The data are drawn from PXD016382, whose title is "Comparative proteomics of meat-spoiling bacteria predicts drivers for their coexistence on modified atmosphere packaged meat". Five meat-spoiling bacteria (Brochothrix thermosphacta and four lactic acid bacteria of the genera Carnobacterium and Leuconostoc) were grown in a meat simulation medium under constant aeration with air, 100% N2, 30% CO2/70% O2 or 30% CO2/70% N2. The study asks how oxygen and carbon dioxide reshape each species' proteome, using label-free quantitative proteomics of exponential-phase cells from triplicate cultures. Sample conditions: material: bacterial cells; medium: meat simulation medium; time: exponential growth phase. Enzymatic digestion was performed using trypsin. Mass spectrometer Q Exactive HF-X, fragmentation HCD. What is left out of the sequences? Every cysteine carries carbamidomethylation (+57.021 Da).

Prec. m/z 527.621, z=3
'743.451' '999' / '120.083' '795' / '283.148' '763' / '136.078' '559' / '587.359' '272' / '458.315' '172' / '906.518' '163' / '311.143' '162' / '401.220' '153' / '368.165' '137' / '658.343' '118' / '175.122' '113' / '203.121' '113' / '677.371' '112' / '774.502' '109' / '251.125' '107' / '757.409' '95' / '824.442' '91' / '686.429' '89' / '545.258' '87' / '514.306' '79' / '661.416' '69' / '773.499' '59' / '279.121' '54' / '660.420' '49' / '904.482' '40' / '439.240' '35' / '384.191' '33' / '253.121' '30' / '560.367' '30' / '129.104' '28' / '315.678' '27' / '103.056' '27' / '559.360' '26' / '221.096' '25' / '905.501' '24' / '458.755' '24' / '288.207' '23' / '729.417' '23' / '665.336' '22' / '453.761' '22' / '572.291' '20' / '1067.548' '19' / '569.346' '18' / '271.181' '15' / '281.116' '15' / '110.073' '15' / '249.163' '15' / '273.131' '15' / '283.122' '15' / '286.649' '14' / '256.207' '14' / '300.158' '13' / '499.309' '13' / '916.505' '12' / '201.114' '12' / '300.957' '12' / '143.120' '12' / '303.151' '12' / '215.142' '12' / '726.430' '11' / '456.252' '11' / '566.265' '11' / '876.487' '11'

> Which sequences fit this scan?
IRCDLVFYLPER
How sure: 99%

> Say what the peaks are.
y1 +R 175.122
y3 +PE 401.220
y3++ 201.114
y4 +L 514.306
y5 +Y 677.371
y6 +F 824.442
b4 545.258
b4++ 273.131
b5 +L 658.343
b6 +V 757.409
b7 +F 904.482
b8 +Y 1067.548
y3-NH3 384.191
y7-H2O 905.501
a6 729.417
a7 876.487
imm F 120.083
imm Y 136.078
Probable co-eluting peptide: FYGVEGLIR (2+), giving y2 288.207, b2 311.143, b3 368.165, y4 458.315, y5 587.359, y6 686.429, y7 743.451, y8 906.518